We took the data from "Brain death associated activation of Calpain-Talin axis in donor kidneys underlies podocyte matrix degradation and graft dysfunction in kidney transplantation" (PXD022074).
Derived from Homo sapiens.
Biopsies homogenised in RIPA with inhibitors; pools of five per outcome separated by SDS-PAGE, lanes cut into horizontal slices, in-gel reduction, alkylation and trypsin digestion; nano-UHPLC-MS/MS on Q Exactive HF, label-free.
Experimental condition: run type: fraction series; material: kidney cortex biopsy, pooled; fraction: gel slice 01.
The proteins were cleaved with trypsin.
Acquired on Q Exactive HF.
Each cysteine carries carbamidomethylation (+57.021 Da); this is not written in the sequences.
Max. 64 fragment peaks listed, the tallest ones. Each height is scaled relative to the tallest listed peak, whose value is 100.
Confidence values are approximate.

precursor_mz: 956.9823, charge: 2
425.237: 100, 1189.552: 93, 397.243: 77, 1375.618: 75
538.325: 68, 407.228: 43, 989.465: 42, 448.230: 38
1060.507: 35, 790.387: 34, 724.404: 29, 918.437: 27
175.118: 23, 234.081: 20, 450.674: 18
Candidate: [-17.0265]-QLSLLWEAAQGAVDSWR
Confidence: 99%
Modified residues: cyclisation to pyroglutamate on the N-terminus
Elemental formula: C87H129N23O26
Explained intensity: 95%
Bond coverage: 9 of 16
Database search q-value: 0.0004
Protein: Nesprin-2 (SYNE2, Q8WXH0)
Position in protein: 6637-6653
Protein's organism: Homo sapiens
Precursor neutral mass: 1911.950 Da
Residues whose order the peaks leave open: Q1-L4, G11-D14, S15-W16
Annotated peaks:
* 175.118 = y1
* 397.243 = a4
* 407.228 = b4-H2O
* 425.237 = b4
* 448.230 = y3
* 538.325 = b5
* 724.404 = b6
* 790.387 = y7
* 918.437 = y8
* 989.465 = y9
* 1060.507 = y10
* 1189.552 = y11
* 1375.618 = y12